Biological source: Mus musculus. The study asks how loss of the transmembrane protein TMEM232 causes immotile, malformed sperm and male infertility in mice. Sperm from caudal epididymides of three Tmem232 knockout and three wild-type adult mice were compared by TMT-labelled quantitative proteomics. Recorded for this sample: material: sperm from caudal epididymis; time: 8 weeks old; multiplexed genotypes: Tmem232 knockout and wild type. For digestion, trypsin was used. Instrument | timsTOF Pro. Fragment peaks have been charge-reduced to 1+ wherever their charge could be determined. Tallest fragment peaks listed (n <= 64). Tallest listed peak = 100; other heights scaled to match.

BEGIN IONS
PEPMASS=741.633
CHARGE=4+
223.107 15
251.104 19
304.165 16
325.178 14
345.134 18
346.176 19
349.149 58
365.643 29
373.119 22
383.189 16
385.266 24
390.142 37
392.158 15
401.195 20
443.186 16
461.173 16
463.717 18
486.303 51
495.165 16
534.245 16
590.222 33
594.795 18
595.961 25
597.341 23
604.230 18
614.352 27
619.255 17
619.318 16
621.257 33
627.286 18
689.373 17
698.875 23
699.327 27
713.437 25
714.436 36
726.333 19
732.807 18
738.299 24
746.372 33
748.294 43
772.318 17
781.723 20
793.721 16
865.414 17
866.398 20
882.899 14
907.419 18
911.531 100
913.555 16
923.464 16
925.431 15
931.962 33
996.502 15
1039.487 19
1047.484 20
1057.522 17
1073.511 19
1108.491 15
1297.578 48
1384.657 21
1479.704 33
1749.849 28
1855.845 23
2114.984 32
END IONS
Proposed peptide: FGGEHVPNSPFQVTALAGDQPTVQTPLR (very likely, 90%)
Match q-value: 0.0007 | From protein: Filamin-A (Flna, Q8BTM8) | Position in protein: 1726-1753 | Taxon: Mus musculus | Observed mass: 2962.503 Da | Order not shown by the fragments: F1-V6, P7-S9, P10-Q12, V13-Q20, P21-T22, T25-R28
Fragment matches:
- 911.531: y8
- 486.303: y4
- 1297.578: b12
- 1479.704: b14-H2O
- 614.352: y5
- 713.437: y6
- 597.341: y5-NH3
- 907.419: b9-H2O
- 627.286: b6
- 689.373: y13-H2O 2+
- 925.431: b9